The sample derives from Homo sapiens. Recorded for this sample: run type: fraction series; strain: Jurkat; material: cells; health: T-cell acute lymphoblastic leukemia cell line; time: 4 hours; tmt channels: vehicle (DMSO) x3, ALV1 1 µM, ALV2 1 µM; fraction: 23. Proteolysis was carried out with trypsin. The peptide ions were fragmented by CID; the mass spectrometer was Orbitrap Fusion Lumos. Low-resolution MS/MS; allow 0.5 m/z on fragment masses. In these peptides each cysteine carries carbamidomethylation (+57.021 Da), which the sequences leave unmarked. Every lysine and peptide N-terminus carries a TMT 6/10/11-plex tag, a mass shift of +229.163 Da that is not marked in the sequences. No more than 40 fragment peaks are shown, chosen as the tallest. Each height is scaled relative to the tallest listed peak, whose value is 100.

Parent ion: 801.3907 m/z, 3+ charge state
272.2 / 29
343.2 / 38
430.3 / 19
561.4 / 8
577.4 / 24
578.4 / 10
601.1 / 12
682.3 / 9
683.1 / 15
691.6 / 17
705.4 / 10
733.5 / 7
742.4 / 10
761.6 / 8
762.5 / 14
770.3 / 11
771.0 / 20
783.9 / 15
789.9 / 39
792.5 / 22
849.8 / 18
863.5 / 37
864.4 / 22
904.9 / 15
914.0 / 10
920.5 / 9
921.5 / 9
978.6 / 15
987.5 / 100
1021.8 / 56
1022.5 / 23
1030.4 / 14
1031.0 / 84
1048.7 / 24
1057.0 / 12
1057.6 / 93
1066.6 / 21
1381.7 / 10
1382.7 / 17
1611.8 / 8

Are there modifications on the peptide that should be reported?
Negative.

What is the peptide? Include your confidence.
PSFSNTPNSGYTQSQFSAPR
Conf.: secure
Other contenders: n/a

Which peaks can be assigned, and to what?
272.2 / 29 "y_2"
343.2 / 38 "y_3"
430.3 / 19 "y_4"
561.4 / 8 "b_3"
577.4 / 24 "y_5"
578.4 / 10 "y_5 M+1"
601.1 / 12 "b_10-H2O(2+)"
682.3 / 9 "b_11-H2O(2+)"
683.1 / 15 "?"
691.6 / 17 "b_11(2+)"
705.4 / 10 "y_6"
733.5 / 7 "?"
742.4 / 10 "?"
761.6 / 8 "y_14-H2O(2+)"
762.5 / 14 "b_5"
770.3 / 11 "y_14(2+)"
771.0 / 20 "?"
783.9 / 15 "?"
789.9 / 39 "?"
792.5 / 22 "y_7"
849.8 / 18 "b_14(2+)"
863.5 / 37 "b_6"
864.4 / 22 "b_6 M+1"
904.9 / 15 "?"
914.0 / 10 "?"
920.5 / 9 "y_8"
921.5 / 9 "?"
978.6 / 15 "?"
987.5 / 100 "?"
1021.8 / 56 "b_17-H2O(2+)"
1022.5 / 23 "?"
1030.4 / 14 "b_17(2+)"
1031.0 / 84 "?"
1048.7 / 24 "?"
1057.0 / 12 "b_18-H2O(2+)"
1057.6 / 93 "?"
1066.6 / 21 "?"
1381.7 / 10 "b_11"
1382.7 / 17 "?"
1611.8 / 8 "?"